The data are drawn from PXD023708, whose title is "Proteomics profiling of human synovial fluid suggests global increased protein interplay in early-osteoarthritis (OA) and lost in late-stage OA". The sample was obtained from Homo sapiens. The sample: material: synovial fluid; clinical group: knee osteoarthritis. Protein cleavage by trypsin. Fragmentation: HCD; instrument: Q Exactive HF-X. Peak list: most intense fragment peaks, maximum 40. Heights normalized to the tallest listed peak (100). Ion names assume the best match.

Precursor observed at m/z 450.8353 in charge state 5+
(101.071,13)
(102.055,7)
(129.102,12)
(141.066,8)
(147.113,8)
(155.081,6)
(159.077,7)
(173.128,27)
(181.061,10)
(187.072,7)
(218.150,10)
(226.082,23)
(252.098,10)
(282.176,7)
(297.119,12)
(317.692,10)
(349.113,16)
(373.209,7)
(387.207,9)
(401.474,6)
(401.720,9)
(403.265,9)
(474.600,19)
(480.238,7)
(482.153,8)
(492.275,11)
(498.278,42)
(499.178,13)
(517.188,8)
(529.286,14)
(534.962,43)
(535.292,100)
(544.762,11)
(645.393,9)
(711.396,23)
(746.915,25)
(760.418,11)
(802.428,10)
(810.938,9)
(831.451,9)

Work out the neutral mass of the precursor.
First m/z − 1.00728, then × 5: 2249.140 Da.

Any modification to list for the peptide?
Yes. What should be reported: carbamidomethylation on K18.

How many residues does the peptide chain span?
Length: 20 residues.

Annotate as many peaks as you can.
147.113 [y1 +K]; 218.150 [y2 +A]; 403.265 [y3 +K[Carbamidomethyl]]; 645.393 [y5 +EL]; 760.418 [y6 +D]; 831.451 [y7 +A]; 711.396 [y12++]; 474.600 [y12+++]; 746.915 [y13++ +A]; 498.278 [y13+++]; 810.938 [y14++ +Q]; 517.188 [b5]; 129.102 [y1-H2O]; 802.428 [y14-NH3++]; 226.082 [b2-H2O]; 297.119 [b3-H2O]; 499.178 [b5-H2O]; 102.055 [a1]; 141.066 [int(AS-H2O)]; 159.077 [int(AS)]; 187.072 [int(AD)]; 101.071 [imm Q]

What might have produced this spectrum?
#1 ENADSLQASLRPHADELK[Carbamidomethyl]AK (0.90)

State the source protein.
Apolipoprotein A-IV (APOA4, P06727), residues 170 to 189.